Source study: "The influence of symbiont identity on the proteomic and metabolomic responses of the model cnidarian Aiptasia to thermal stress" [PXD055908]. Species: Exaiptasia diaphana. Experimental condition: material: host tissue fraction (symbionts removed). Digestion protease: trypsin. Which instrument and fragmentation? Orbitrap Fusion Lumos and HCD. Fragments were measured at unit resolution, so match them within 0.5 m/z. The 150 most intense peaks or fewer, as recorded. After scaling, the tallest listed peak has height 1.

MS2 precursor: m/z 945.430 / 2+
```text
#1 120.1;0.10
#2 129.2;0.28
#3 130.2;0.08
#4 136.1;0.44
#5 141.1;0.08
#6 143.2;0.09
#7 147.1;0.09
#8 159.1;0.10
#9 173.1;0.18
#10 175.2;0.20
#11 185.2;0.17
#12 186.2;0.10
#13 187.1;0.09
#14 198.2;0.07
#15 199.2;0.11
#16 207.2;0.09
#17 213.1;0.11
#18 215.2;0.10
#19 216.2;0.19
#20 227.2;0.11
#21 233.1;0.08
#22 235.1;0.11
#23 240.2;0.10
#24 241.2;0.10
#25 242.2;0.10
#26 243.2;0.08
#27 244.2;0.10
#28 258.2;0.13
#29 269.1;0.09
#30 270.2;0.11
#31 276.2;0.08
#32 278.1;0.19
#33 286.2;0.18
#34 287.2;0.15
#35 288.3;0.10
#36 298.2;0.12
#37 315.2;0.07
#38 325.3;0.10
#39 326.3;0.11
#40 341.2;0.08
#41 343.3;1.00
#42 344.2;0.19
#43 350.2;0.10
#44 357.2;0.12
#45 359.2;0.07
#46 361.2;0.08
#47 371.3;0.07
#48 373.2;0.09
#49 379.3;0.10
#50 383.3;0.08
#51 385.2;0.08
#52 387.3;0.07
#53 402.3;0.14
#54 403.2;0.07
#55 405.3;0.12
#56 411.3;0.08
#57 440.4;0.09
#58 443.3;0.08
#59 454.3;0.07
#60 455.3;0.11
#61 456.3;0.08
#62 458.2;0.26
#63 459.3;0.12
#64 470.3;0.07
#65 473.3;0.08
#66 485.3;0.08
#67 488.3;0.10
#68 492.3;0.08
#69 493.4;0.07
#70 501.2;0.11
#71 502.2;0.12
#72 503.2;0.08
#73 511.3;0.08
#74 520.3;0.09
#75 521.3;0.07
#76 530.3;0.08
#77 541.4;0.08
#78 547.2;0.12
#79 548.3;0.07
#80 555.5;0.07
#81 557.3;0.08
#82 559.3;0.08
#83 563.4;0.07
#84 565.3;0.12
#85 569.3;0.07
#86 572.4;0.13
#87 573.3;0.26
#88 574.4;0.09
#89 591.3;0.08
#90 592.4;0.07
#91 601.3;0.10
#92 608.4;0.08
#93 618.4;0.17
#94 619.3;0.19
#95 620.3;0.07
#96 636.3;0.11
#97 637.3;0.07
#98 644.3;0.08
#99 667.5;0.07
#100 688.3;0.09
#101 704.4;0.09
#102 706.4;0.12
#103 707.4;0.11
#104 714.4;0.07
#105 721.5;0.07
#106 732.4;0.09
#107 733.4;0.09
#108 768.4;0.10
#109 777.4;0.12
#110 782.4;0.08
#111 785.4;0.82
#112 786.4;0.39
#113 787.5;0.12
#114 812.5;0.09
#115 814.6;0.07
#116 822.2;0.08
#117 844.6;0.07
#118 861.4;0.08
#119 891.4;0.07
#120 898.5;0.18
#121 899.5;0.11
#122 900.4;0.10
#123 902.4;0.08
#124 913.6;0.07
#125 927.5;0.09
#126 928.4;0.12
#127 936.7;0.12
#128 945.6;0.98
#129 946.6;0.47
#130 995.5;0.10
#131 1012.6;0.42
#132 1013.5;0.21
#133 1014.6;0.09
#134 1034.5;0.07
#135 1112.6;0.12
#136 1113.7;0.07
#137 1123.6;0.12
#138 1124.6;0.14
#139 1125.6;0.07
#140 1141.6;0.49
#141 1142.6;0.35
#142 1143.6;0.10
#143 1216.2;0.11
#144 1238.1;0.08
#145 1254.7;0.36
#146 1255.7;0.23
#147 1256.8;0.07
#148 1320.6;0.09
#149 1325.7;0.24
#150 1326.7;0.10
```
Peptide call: DAYNTAIENLPDDDPAR
Certainty: very strong
Mods: none | Chemical formula: C79H120N22O32 | Monoisotopic mass: 1888.8439 Da | Bonds covered: 13 of 16 | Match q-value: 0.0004 | Neutral mass: 1888.845 Da
Assigned peaks:
136.1  imm(Y)
159.1  a2
175.2  y1
187.1  b2
325.3  y3-H2O
326.3  y3-NH3
343.3  y3
350.2  b3
458.2  y4
547.2  b5-H2O
565.3  b5
573.3  y5
574.4  y5 isotope
608.4  a6
618.4  b6-H2O
636.3  b6
688.3  y6
721.5  a7
732.4  b7-NH3
785.4  y7
786.4  y7 isotope
861.4  b8-NH3
898.5  y8
899.5  y8 isotope
936.7  prec-H2O++
995.5  y9-NH3
1012.6  y9
1013.5  y9 isotope
1124.6  y10-NH3
1125.6  y10-NH3 isotope
1141.6  y10
1142.6  y10 isotope
1254.7  y11
1255.7  y11 isotope
1325.7  y12
1326.7  y12 isotope